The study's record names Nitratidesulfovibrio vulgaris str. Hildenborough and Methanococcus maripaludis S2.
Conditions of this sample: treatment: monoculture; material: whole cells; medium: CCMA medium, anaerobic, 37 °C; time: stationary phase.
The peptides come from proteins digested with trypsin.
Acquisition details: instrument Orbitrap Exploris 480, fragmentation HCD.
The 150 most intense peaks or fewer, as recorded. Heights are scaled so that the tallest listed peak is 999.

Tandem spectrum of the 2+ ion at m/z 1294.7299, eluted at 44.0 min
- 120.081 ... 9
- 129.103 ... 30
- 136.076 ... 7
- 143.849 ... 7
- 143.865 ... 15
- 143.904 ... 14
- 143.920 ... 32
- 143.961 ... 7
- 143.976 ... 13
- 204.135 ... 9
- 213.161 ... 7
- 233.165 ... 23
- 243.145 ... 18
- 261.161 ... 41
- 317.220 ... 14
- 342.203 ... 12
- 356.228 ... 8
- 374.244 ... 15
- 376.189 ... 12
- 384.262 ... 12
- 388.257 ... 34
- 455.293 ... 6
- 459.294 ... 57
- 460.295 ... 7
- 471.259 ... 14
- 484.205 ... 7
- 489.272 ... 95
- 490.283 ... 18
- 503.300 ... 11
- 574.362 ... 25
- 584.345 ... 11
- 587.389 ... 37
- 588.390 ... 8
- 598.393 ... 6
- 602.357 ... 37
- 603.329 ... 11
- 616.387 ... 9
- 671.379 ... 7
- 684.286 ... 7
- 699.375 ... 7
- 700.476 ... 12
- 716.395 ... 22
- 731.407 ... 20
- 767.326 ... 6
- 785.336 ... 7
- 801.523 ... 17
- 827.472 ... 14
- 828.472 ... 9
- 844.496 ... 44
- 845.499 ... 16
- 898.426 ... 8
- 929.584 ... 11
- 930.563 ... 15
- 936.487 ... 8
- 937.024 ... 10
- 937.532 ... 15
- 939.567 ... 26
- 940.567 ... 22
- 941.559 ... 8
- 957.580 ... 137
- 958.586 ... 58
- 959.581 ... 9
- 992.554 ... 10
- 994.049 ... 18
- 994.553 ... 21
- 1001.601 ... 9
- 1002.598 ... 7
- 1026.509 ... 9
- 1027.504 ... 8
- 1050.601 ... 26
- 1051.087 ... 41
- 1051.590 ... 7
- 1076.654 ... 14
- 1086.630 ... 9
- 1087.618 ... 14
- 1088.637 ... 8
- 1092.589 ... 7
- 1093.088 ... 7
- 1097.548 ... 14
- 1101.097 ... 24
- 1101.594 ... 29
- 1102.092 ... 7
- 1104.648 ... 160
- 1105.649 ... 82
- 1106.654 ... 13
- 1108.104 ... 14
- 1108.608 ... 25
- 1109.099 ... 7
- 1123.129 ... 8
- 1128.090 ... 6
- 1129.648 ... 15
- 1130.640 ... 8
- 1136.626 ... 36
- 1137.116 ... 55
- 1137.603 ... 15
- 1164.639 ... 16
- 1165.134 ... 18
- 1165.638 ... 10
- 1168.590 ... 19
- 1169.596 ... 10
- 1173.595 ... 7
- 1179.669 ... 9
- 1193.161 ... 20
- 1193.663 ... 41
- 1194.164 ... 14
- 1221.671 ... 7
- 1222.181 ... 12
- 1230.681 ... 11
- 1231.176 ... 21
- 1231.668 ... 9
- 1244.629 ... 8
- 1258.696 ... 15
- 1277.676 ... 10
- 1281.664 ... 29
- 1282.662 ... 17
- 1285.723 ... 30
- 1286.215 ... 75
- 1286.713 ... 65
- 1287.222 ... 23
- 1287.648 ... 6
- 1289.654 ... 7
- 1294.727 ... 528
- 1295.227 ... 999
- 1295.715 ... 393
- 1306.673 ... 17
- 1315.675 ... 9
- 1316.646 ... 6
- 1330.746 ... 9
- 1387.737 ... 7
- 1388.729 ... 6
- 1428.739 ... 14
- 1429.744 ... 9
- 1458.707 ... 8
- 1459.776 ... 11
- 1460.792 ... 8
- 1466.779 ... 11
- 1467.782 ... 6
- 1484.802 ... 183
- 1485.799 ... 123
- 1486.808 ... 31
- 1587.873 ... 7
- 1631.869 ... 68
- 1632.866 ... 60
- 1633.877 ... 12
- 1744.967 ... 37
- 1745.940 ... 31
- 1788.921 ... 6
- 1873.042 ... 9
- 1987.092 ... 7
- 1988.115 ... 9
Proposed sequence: FLIDINKLFPEEQAETLKAAIGK [tentative, 50%]; FLIDINKLFPEEQAETIKAAIGK [tentative, 50%]
Assignments, taking the likeliest candidate:
204.135	y2 +GK
317.220	y3 +I
388.257	y4 +A
459.294	y5 +A
587.389	y6 +K
700.476	y7 +L
801.523	y8 +T
930.563	y9 +E
1001.601	y10 +A
1258.696	y12 +EQ
1387.737	y13 +E
1484.802	y14 +P
1631.869	y15 +F
1744.967	y16 +L
1873.042	y17 +K
937.024	y17²⁺
1987.092	y18 +N
994.049	y18²⁺
1050.601	y19²⁺ +I
1108.104	y20²⁺ +D
1164.639	y21²⁺ +I
261.161	b2 +FL
374.244	b3 +I
489.272	b4 +D
602.357	b5 +I
716.395	b6 +N
844.496	b7 +K
957.580	b8 +L
1104.648	b9 +F
1330.746	b11 +PE
1459.776	b12 +E
1101.097	b19²⁺
1136.626	b20²⁺ +A
1193.161	b21²⁺ +I
1221.671	b22²⁺ +G
129.103	y1-H2O
1466.779	y14-H2O
471.259	b4-H2O
584.345	b5-H2O
699.375	b6-NH3
827.472	b7-NH3
939.567	b8-H2O
1086.630	b9-H2O
1087.618	b9-NH3
936.487	b16-NH3²⁺
233.165	a2
574.362	a5
929.584	a8
1076.654	a9
1285.723	p-H2O²⁺
1286.215	p-NH3²⁺
1294.727	p²⁺
243.145	int(NK)
342.203	int(LID)
356.228	int(INK)
384.262	int(LKAA)
484.205	int(PEEQ)
503.300	int(NKLF)
684.286	int(PEEQAE)
120.081	immonium F
460.295	y5 13C
588.390	y6 13C
828.472	b7-NH3 13C
845.499	b7 13C
937.532	y17²⁺ 13C
940.567	b8-H2O 13C
958.586	b8 13C
959.581	b8 13C2
994.553	y18²⁺ 13C
1002.598	y10 13C
1101.594	b19²⁺ 13C
1102.092	b19²⁺ 13C2
1105.649	b9 13C
1106.654	b9 13C2
1108.608	y20²⁺ 13C
1165.134	y21²⁺ 13C
1165.638	y21²⁺ 13C2
1193.663	b21²⁺ 13C
1194.164	b21²⁺ 13C2
1222.181	b22²⁺ 13C
1286.713	p-NH3²⁺ 13C
1287.222	p-NH3²⁺ 13C2
1295.227	p²⁺ 13C
1388.729	y13 13C
1460.792	b12 13C
1467.782	y14-H2O 13C
1485.799	y14 13C
1486.808	y14 13C2
1632.866	y15 13C
1633.877	y15 13C2